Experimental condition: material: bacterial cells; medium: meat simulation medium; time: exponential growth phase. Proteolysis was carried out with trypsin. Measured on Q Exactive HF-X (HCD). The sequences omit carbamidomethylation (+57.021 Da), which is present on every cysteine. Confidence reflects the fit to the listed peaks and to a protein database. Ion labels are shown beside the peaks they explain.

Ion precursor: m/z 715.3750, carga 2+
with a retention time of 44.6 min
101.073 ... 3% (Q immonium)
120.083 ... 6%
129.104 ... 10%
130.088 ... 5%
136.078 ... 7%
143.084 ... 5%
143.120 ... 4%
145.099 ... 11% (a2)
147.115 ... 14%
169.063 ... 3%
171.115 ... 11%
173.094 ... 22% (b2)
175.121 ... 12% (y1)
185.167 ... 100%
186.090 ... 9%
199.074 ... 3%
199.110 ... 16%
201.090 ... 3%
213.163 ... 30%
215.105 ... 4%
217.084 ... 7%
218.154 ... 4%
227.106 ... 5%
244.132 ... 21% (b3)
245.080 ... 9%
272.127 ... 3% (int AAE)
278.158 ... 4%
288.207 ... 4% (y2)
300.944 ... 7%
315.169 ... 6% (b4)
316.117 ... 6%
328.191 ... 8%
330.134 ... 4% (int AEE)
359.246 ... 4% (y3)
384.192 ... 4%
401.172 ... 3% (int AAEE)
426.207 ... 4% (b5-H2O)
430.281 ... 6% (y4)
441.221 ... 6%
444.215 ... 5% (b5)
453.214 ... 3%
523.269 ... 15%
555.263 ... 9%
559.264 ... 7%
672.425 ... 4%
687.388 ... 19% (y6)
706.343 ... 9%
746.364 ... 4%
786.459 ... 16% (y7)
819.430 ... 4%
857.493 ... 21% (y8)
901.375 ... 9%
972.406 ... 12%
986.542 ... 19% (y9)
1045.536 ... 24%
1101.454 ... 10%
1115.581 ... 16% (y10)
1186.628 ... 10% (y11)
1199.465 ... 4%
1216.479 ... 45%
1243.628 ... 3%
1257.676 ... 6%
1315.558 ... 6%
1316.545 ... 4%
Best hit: TAAAEEAVQEAAIR (99%)
Elemental formula: C59H100N18O23
Monoisotopic mass: 1428.7209 Da
Precursor error: +10.2 ppm
Cleavages seen: 11 of 13
From protein: Trigger factor (tig, A0AAW9JRS1)
Position in protein: 280-293
Precursor neutral mass: 1428.735 Da
Stretches of unproven order: T1-A2, Q9-E10